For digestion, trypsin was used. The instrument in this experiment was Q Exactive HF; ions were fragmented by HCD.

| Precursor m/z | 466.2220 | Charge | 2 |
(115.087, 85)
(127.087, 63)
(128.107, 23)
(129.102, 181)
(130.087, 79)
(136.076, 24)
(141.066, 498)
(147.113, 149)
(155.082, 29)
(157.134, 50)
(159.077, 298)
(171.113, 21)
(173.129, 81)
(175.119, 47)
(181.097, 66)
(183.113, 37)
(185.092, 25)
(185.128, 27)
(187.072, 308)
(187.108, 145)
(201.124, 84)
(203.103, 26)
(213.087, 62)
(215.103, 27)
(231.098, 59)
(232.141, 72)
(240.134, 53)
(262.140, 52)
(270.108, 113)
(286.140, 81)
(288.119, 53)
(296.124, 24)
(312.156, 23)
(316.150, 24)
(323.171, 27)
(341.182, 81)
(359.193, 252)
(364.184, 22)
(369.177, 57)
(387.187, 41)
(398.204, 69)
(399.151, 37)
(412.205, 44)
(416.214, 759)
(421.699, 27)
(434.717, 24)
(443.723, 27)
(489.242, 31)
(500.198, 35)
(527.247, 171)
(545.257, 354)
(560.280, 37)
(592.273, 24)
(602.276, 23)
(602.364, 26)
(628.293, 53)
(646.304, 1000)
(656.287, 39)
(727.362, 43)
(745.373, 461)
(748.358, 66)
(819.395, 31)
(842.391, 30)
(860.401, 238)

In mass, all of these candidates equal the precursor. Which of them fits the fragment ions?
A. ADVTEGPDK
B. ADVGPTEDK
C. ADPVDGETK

The answer is A, ADVTEGPDK.

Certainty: confident, 99%
What each peak is: int. GP-CO = 127.087, y1-H2O = 129.102, y1-NH3 = 130.087, y1 = 147.113, int. GP = 155.082, a2 = 159.077, int. VT-CO = 173.129, int. VT-H2O = 183.113, int. PD-CO = 185.092, b2 = 187.072, int. DV-CO = 187.108, int. VT = 201.124, int. TE-CO = 203.103, int. PD = 213.087, int. DV = 215.103, int. TE = 231.098, y2 = 262.140, int. GPD = 270.108, b3 = 286.140, int. TEG = 288.119, int. DVT = 316.150, y3-H2O = 341.182, y3 = 359.193, y7-H2O^2 = 364.184, b4-H2O = 369.177, b4 = 387.187, y4-H2O = 398.204, int. EGPD = 399.151, y4 = 416.214, y8-H2O^2 = 421.699, y5-H2O = 527.247, y5 = 545.257, y6-H2O = 628.293, y6 = 646.304, y7-H2O = 727.362, y7 = 745.373, y8-H2O = 842.391, y8 = 860.401